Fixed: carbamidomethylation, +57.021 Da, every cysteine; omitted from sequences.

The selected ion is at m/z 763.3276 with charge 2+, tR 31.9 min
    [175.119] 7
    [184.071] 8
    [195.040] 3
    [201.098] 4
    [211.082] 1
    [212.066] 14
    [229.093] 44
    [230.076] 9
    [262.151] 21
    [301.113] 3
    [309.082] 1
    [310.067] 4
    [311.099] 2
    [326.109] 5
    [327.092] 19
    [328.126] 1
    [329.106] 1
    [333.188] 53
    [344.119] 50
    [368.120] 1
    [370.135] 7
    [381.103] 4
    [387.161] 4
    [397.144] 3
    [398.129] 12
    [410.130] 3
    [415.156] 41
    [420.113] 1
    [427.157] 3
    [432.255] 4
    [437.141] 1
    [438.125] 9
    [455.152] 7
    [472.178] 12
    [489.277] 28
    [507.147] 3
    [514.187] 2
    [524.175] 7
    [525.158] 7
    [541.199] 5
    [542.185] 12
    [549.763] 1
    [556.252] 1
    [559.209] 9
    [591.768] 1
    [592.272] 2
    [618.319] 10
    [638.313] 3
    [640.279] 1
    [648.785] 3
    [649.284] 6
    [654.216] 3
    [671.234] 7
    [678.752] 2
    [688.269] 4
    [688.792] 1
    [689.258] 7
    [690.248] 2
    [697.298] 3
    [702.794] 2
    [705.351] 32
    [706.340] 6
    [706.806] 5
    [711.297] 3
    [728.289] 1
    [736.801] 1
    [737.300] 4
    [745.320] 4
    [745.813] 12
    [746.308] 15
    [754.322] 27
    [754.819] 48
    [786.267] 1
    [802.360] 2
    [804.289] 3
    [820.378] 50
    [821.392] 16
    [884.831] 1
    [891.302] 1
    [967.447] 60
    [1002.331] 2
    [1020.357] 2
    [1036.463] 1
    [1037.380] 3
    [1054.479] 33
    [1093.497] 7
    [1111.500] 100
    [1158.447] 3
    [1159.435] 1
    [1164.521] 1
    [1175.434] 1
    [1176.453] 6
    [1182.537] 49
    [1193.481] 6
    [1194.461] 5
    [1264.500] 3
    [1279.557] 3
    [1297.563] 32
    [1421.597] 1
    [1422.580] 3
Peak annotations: 175.119 -> y1+, 262.151 -> y2+, 333.188 -> y3+, 432.255 -> y4+, 489.277 -> y5+, 618.319 -> y6+, 705.351 -> y7+, 820.378 -> y8+, 967.447 -> y9+, 1054.479 -> y10+, 1111.500 -> y11+, 556.252 -> y11++, 1182.537 -> y12+, 591.768 -> y12++, 1297.563 -> y13+, 649.284 -> y13++, 229.093 -> b2+, 344.119 -> b3+, 415.156 -> b4+, 472.178 -> b5+, 559.209 -> b6+, 1037.380 -> b10+, 1264.500 -> b13+, 802.360 -> y8-H2O+, 1036.463 -> y10-H2O+, 1093.497 -> y11-H2O+, 1164.521 -> y12-H2O+, 1279.557 -> y13-H2O+, 640.279 -> y13-H2O++, 697.298 -> y14-H2O++, 211.082 -> b2-H2O+, 212.066 -> b2-NH3+, 326.109 -> b3-H2O+, 327.092 -> b3-NH3+, 397.144 -> b4-H2O+, 398.129 -> b4-NH3+, 455.152 -> b5-NH3+, 541.199 -> b6-H2O+, 542.185 -> b6-NH3+, 688.269 -> b7-H2O+, 689.258 -> b7-NH3+, 891.302 -> b9-NH3+, 1020.357 -> b10-NH3+, 201.098 -> a2+, 387.161 -> a4+, 754.322 -> parent-H2O++, 754.819 -> parent-NH3++, 230.076 -> int NN[Deamidated], 301.113 -> int NN[Deamidated]A, 592.272 -> y12++ isotope
Proposed sequence: NNN[Deamidated]AGSFDSEGVASR (99%)
Monoisotopic mass: 1524.6441 Da
Precursor mass error: -2.2 ppm
Explained intensity: 82%
Protein match: Protein cordon-bleu (COBL, O75128)
Measured neutral mass: 1524.641 Da
Order not fixed by the main ion series: none

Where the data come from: The sample is from Homo sapiens. Enzymatic digestion was performed using trypsin. Fragmentation used: HCD.